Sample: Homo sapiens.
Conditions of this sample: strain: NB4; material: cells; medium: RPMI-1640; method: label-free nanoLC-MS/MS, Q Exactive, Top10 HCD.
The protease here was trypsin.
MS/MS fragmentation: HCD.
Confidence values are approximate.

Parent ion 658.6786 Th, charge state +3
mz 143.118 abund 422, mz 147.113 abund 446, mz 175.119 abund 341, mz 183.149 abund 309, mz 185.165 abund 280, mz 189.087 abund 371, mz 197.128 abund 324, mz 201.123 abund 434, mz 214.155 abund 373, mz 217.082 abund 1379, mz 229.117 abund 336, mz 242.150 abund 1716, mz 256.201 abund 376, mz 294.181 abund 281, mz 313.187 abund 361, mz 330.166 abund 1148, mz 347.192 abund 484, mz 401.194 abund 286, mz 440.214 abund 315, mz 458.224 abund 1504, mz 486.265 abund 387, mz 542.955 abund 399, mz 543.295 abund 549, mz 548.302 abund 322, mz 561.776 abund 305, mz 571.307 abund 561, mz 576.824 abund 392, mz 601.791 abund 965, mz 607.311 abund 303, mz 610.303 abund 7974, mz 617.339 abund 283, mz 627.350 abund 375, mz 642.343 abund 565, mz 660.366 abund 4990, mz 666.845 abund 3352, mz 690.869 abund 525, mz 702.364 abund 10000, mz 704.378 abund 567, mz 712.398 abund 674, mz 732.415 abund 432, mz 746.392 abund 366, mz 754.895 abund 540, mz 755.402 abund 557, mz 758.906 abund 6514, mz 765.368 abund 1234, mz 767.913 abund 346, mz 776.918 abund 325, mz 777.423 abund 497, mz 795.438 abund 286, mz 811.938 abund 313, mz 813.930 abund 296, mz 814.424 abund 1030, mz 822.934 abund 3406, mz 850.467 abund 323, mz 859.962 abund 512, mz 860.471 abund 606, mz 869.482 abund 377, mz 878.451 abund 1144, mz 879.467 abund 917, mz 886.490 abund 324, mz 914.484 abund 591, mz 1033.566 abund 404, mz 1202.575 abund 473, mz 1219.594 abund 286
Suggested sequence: TDIQIALPSGC(+57.02)YGRVAPR
Confidence in the match: fairly confident
Runners-up: none
Modifications: carbamidomethylation on C11 | Elemental formula: C85H140N26O26S | Error: -0.7 ppm | Intensity explained: 66% | Bond coverage: 8 of 17 | Source protein: Deoxyuridine 5'-triphosphate nucleotidohydrolase, mitochondrial (DUT, P33316) | Location: 156-173
Peak identities: y1 at 175.119; a2 at 189.087; internal DI-28 at 201.123; internal IQ-28 at 214.155; b2 at 217.082; internal DI at 229.117; internal IQ at 242.150; internal QIA at 313.187; b3 at 330.166; b4-18 at 440.214; b4 at 458.224; y10(2+) at 561.776; b5 at 571.307; y11-17(2+) at 601.791; y11(2+) at 610.303; b6 at 642.343; y12(2+) at 666.845; y13(2+) at 702.364; y14(2+) at 758.906; y15-18(2+) at 813.930; y15-17(2+) at 814.424; y15(2+) at 822.934; y11-17 at 1202.575; y11 at 1219.594